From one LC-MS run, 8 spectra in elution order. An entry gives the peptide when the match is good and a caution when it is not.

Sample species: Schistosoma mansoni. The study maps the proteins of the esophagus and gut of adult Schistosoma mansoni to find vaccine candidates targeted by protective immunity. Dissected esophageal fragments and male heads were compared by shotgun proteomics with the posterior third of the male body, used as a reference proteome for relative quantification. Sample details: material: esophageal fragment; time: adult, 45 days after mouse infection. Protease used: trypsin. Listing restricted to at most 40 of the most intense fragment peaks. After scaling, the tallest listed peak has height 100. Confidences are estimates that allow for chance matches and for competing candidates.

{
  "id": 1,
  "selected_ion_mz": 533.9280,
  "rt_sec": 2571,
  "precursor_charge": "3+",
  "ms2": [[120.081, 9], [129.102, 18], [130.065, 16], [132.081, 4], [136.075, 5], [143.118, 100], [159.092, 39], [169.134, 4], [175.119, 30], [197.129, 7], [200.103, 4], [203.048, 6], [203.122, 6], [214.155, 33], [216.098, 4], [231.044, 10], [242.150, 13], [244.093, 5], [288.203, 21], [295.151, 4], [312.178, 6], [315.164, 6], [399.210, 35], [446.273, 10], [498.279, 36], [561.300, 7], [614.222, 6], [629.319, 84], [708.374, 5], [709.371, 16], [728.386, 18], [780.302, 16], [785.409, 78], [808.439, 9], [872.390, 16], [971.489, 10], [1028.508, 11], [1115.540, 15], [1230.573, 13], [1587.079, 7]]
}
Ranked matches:
#1 [Carbamidomethyl]-LAQDSGWGVMVSHR, medium, 70%
Observed mass: 1598.762 Da
Fragment assignments: 175.119 (y1), 312.178 (y2), 399.210 (y3), 498.279 (y4), 629.319 (y5), 315.164 (y5^2), 728.386 (y6), 785.409 (y7), 971.489 (y8), 1028.508 (y9), 1115.540 (y10), 1230.573 (y11), 242.150 (b2), 872.390 (b8), 295.151 (y2-NH3), 143.118 (a1), 214.155 (a2), 200.103 (int AQ), 216.098 (int QD-CO), 244.093 (int QD), 159.092 (imm(W))

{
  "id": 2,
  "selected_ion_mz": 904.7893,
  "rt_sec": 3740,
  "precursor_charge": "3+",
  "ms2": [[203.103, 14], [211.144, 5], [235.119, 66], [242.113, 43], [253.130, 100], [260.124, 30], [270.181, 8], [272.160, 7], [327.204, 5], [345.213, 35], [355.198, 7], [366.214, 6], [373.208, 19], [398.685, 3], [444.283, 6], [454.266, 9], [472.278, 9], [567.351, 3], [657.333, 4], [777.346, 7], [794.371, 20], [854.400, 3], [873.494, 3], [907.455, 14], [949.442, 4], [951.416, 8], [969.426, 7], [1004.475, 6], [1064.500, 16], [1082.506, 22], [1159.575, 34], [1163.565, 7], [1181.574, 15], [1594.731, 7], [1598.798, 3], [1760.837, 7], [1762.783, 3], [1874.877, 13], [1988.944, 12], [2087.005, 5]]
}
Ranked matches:
#1 TTGIVLDSGDGVTHTVPIYEGYALPH, fairly high, 90%
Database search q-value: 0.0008
Observed mass: 2711.346 Da
Fragment assignments: 253.130 (y2), 366.214 (y3), 657.333 (y6), 949.442 (y8), 1159.575 (y10), 1064.500 (y20^2), 203.103 (b2), 260.124 (b3), 373.208 (b4), 472.278 (b5), 235.119 (y2-H2O), 242.113 (b3-H2O), 355.198 (b4-H2O), 454.266 (b5-H2O), 567.351 (b6-H2O), 345.213 (a4), 444.283 (a5), 211.144 (int PI), 270.181 (int GIV), 272.160 (int TGI)

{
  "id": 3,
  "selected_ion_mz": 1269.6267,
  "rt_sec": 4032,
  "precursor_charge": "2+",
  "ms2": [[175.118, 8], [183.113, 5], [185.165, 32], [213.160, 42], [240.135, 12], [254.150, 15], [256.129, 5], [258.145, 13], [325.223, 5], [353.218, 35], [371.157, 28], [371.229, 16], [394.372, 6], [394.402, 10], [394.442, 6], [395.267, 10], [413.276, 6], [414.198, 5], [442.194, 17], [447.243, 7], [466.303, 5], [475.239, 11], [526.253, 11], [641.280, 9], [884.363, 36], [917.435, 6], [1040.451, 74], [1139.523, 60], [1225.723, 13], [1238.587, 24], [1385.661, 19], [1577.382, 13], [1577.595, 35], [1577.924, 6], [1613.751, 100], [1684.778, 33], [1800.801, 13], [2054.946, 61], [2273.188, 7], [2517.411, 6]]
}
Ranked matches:
#1 VIISAPSADAPMFVVGVNEN[Deamidated]SYEK, fairly high, 95%
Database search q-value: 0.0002
Observed mass: 2537.239 Da
Fragment assignments: 526.253 (y4), 641.280 (y5), 884.363 (y7), 1040.451 (y9), 1139.523 (y10), 1238.587 (y11), 1385.661 (y12), 1613.751 (y14), 1684.778 (y15), 2054.946 (y19), 213.160 (b2), 413.276 (b4), 258.145 (y2-H2O), 395.267 (b4-H2O), 466.303 (b5-H2O), 185.165 (a2), 256.129 (int SAP), 371.157 (int PSAD), 442.194 (int PSADA), 475.239 (int PMFV)

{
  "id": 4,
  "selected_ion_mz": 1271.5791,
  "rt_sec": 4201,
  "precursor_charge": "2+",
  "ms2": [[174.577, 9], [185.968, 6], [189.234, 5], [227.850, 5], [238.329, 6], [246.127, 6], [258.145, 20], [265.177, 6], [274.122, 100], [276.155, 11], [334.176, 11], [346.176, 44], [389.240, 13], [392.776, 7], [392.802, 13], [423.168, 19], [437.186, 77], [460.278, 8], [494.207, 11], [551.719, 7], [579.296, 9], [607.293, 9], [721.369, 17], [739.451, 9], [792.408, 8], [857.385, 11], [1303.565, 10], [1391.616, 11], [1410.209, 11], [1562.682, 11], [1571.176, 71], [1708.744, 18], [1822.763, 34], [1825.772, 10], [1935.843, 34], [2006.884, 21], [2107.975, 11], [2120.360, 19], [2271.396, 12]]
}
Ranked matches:
#1 LC[Carbamidomethyl]YVALDFEQEMGTAASSSALEK, carrying a sodium ion in place of a proton (+21.982 Da) at an undetermined site, fairly high, 90%
Observed mass: 2541.144 Da
Fragment assignments: 276.155 (y2), 389.240 (y3), 460.278 (y4), 721.369 (y7), 792.408 (y8), 1303.565 (y13), 1822.763 (y17), 1935.843 (y18), 2006.884 (y19), 274.122 (b2), 437.186 (b3), 607.293 (b5), 258.145 (y2-H2O), 246.127 (a2), 579.296 (a5), 334.176 (int YVA), 423.168 (int C[Carbamidomethyl]YV), 494.207 (int C[Carbamidomethyl]YVA)

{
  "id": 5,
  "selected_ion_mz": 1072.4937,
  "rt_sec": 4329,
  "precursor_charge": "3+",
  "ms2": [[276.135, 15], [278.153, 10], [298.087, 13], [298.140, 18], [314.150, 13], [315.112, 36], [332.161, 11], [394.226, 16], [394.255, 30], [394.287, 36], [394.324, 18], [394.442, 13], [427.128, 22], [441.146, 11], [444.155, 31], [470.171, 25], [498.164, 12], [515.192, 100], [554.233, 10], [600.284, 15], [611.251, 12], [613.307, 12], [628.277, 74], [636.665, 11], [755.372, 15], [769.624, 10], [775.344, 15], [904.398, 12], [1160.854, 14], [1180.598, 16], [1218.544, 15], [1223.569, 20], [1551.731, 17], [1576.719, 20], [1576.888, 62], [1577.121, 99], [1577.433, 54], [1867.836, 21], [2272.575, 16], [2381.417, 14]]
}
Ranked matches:
#1 [Carbamidomethyl]-C[Carbamidomethyl]PEALFQPSFLGMEASGIHETTYNSIMK, very low, 35%
Observed mass: 3214.459 Da
Fragment assignments: 278.153 (y2), 755.372 (y6), 1223.569 (y10), 315.112 (b2), 444.155 (b3), 515.192 (b4), 628.277 (b5), 775.344 (b6), 600.284 (a5), 298.140 (int PEA), 314.150 (int PSF-H2O), 332.161 (int PSF)

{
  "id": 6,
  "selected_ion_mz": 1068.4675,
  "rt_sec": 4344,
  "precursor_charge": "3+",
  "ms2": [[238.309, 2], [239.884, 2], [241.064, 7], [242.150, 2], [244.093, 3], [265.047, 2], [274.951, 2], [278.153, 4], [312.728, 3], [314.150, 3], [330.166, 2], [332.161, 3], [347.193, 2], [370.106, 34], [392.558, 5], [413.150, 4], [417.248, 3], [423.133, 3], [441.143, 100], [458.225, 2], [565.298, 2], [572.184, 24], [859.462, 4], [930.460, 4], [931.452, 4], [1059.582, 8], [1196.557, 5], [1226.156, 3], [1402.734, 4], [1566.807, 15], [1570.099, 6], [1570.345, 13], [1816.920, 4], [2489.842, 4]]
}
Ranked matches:
#1 C[Pyro-carbamidomethyl]PEAMLQPSFLGM[Oxidation]EC[Carbamidomethyl]SGIHETTYSSIMK, very low, 30%
#2 C[Pyro-carbamidomethyl]PEAMLQP[Oxidation]SFLGMEC[Carbamidomethyl]SGIHETTYSSIMK, very low, 10%
Observed mass: 3202.381 Da
Fragment assignments for the first candidate: 278.153 (y2), 565.298 (y5), 930.460 (y8), 1196.557 (y10), 241.064 (b2), 370.106 (b3), 441.143 (b4), 572.184 (b5), 423.133 (b4-H2O), 413.150 (a4), 242.150 (int LQ), 314.150 (int PSF-H2O), 332.161 (int PSF)

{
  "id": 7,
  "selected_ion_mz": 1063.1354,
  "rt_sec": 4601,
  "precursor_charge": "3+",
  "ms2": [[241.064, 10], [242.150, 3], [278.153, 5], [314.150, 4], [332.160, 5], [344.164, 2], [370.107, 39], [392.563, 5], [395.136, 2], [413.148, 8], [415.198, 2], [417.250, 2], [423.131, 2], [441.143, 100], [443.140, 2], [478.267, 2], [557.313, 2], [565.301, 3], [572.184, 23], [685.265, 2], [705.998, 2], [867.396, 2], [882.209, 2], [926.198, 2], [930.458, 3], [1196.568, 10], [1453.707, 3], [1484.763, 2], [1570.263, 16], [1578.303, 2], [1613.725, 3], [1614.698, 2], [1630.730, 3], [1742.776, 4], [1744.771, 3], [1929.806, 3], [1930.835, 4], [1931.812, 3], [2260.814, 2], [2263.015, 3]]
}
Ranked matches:
#1 C[Pyro-carbamidomethyl]PEAMLQPSFLGMEC[Carbamidomethyl]SGIHETTYSSIMK, medium, 75%
Observed mass: 3186.384 Da
Fragment assignments: 278.153 (y2), 478.267 (y4), 565.301 (y5), 930.458 (y8), 1196.568 (y10), 1453.707 (y13), 1613.725 (y14), 1742.776 (y15), 1930.835 (y17), 241.064 (b2), 370.107 (b3), 441.143 (b4), 572.184 (b5), 685.265 (b6), 423.131 (b4-H2O), 413.148 (a4), 242.150 (int LQ), 314.150 (int PSF-H2O), 332.160 (int PSF)

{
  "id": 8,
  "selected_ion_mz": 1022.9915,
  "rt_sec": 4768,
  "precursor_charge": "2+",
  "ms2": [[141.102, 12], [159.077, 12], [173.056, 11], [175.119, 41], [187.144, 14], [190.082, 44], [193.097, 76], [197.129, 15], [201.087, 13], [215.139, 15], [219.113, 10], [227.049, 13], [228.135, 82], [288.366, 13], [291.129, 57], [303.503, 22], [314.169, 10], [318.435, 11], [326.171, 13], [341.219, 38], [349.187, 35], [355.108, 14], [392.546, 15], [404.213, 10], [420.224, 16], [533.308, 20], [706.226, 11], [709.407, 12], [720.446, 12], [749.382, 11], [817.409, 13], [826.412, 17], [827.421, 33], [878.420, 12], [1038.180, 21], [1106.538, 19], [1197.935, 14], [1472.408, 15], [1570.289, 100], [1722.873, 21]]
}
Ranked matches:
#1 [Carbamidomethyl]-YKALSEELDSTFAELTGN, medium, 75%
Observed mass: 2043.968 Da
Fragment assignments: 190.082 (y2), 291.129 (y3), 404.213 (y4), 349.187 (b2), 420.224 (b3), 533.308 (b4), 749.382 (b6), 878.420 (b7), 1106.538 (b9), 173.056 (y2-NH3), 193.097 (a1), 314.169 (int AEL)